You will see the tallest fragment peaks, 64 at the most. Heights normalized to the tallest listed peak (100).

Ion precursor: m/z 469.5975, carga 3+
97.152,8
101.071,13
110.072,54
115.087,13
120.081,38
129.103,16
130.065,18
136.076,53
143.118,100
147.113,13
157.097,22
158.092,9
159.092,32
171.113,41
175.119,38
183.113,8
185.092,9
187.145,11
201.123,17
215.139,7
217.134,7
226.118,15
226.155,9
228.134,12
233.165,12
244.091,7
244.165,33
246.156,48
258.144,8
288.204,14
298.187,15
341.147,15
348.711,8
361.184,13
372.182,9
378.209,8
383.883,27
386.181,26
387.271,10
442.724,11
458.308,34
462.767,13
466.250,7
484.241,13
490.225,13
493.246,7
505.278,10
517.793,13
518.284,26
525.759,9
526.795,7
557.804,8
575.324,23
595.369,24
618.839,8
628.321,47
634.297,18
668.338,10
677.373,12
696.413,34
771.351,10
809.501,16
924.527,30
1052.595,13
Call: GLSPQDITHAVLR
Conf.: 0.99
Mods: none; Elemental formula: C61H103N19O19; Monoisotopic mass: 1405.7678 Da; Mass error: +2.1 ppm; Matched intensity: 56%; Bond coverage: 11 of 12; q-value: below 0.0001; Taxon: Mus musculus; Measured neutral mass: 1405.771 Da; Order not fixed by the main ion series: G1-L2
What each peak is: 101.071 -> imm Q, 110.072 -> imm H, 143.118 -> a2, 157.097 -> int SP-CO, 158.092 -> y1-NH3, 171.113 -> b2, 175.119 -> y1, 183.113 -> int LS-H2O, 185.092 -> int SP, 187.145 -> int IT-CO, 201.123 -> int LS, 215.139 -> int IT, 226.118 -> int PQ, 244.091 -> int QD, 258.144 -> b3, 288.204 -> y2, 298.187 -> y5(2+), 341.147 -> int PQD, 348.711 -> y6(2+), 383.883 -> y10(3+), 387.271 -> y3, 458.308 -> y4, 462.767 -> y8(2+), 517.793 -> y9-H2O(2+), 518.284 -> y9-NH3(2+), 526.795 -> y9(2+), 575.324 -> y10(2+), 595.369 -> y5, 618.839 -> y11(2+), 696.413 -> y6, 809.501 -> y7, 924.527 -> y8, 1052.595 -> y9

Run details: The biological material was derived from Mus musculus. Sample conditions: genotype: wild type. Enzymatic digestion was performed using trypsin. Which fragmentation method? HCD.